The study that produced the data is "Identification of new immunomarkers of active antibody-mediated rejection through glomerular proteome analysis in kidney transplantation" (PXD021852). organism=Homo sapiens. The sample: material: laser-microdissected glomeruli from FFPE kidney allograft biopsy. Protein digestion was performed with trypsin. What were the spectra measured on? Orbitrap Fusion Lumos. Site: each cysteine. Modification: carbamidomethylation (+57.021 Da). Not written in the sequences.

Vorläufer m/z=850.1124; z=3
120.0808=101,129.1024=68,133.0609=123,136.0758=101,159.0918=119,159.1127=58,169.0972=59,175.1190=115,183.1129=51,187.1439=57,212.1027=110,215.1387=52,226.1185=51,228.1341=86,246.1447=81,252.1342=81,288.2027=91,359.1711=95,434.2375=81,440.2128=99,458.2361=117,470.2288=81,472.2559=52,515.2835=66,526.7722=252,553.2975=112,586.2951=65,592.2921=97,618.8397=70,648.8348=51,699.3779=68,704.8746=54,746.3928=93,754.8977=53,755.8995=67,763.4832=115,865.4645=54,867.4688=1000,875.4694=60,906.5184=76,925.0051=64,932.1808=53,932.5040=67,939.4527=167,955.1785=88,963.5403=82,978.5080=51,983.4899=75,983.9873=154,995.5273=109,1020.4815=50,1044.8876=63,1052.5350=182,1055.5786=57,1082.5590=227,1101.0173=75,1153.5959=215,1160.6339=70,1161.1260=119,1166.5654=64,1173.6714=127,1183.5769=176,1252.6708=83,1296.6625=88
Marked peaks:
* 175.1190 = y1 +R
* 458.2361 = y4 +GPE
* 586.2951 = y5 +Q
* 699.3779 = y6 +L
* 867.4688 = y8 +PA
* 434.2375 = y8 2+
* 995.5273 = y9 +Q
* 1082.5590 = y10 +S
* 1153.5959 = y11 +A
* 1252.6708 = y12 +V
* 746.3928 = y21 3+
* 440.2128 = b4
* 553.2975 = b5 +I
* 939.4527 = b9
* 1052.5350 = b10 +I
* 1183.5769 = b11 +M
* 1296.6625 = b12 +L
* 978.5080 = y9-NH3
* 169.0972 = internal PA
* 187.1439 = internal IT-CO
* 215.1387 = internal IT
* 226.1185 = internal QP
* 228.1341 = internal VQ
* 472.2559 = internal NIML
Best match: PDVQITGNNIMLVASQPALQGPER [99%]
Modified residues: none | Calculated monoisotopic mass: 2547.3115 Da | Precursor mass error: +1.5 ppm | Backbone bonds with an ion: 15 of 23 | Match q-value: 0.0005 | Protein match: Basement membrane-specific heparan sulfate proteoglycan core protein (HSPG2, P98160) | Location: 1433-1456 | Neutral mass: 2547.315 Da | Peptide ends: one end was not made by the enzyme | Residues the ladder does not order: P1-V3, T6-N9, P17-A18, G21-E23